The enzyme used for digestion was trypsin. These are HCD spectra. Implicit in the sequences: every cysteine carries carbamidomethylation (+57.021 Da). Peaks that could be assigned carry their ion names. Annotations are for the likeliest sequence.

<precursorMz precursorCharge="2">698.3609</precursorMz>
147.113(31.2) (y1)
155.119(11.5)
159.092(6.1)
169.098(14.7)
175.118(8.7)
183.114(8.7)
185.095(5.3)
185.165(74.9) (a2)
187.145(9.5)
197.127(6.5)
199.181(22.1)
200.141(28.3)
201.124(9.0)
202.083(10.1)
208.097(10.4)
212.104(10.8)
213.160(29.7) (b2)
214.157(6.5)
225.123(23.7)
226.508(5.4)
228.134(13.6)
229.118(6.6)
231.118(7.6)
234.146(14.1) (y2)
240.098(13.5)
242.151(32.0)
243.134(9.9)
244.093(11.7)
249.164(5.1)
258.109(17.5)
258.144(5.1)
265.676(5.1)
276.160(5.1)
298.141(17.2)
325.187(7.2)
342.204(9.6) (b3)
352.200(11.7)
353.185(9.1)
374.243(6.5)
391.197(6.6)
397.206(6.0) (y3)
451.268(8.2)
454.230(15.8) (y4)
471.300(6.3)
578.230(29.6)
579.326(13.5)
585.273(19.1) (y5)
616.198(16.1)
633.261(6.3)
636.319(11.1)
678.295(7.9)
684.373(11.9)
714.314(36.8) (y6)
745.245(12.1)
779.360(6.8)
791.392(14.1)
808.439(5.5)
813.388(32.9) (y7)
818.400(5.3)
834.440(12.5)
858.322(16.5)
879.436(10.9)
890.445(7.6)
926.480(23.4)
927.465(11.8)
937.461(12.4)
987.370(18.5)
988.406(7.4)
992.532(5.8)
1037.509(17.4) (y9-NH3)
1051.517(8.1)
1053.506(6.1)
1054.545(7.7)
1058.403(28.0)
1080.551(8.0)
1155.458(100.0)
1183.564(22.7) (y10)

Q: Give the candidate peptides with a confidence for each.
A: LVEQLVEMGYSK
Estimated probability: 0.90

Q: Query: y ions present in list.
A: y1, y2, y3, y4, y5, y6, y7 and y10.

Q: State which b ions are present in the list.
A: b2 and b3.

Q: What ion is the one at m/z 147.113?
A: m/z 147.113 = y1; the last residue (K), charge 1+.

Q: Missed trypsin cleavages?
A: Zero.